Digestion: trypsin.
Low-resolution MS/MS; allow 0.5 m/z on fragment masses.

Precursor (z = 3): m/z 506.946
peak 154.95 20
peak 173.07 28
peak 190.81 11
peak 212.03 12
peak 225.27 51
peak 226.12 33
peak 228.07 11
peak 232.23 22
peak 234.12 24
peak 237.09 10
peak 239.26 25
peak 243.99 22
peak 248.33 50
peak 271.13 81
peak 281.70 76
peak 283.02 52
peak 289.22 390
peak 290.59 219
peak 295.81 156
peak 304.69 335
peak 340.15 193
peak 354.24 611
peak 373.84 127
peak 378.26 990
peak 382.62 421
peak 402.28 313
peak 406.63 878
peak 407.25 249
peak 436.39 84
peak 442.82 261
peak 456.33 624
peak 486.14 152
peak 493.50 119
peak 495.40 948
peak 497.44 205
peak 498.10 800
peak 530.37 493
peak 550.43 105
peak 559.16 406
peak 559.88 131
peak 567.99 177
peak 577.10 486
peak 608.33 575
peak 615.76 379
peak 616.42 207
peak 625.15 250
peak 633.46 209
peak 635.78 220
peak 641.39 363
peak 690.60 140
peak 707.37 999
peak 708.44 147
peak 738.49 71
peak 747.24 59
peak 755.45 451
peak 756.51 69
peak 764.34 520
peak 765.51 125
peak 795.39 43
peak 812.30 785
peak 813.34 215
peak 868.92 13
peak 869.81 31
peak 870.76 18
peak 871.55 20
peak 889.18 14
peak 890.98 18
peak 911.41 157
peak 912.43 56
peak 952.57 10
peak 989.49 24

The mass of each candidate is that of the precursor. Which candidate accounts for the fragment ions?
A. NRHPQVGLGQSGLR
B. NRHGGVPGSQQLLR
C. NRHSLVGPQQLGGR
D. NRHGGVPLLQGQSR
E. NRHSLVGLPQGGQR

Best fit: C
Matched b and y ions stand at 6 for A, 5 for B, 23 for C, 2 for D and 16 for E.

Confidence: 0.99
Interpreted peaks: y2 at 232.23, b4 2+ at 248.33, b2 at 271.13, y3 at 289.22, b5 2+ at 304.69, b6 2+ at 354.24, b7-H2O 2+ at 373.84, y7 2+ at 378.26, b7 2+ at 382.62, y4 at 402.28, y8 2+ at 406.63, y9 2+ at 456.33, b9 2+ at 495.40, y5 at 530.37, b10-H2O 2+ at 550.43, b10 2+ at 559.16, b5 at 608.33, b11 2+ at 615.76, y12 2+ at 625.15, y6-NH3 at 641.39, b6 at 707.37, b6 iso1 at 708.44, y7-NH3 at 738.49, y7 at 755.45, y7 iso1 at 756.51, b7 at 764.34, b7 iso1 at 765.51, y8-NH3 at 795.39, y9 at 911.41, y9 iso1 at 912.43, b9 at 989.49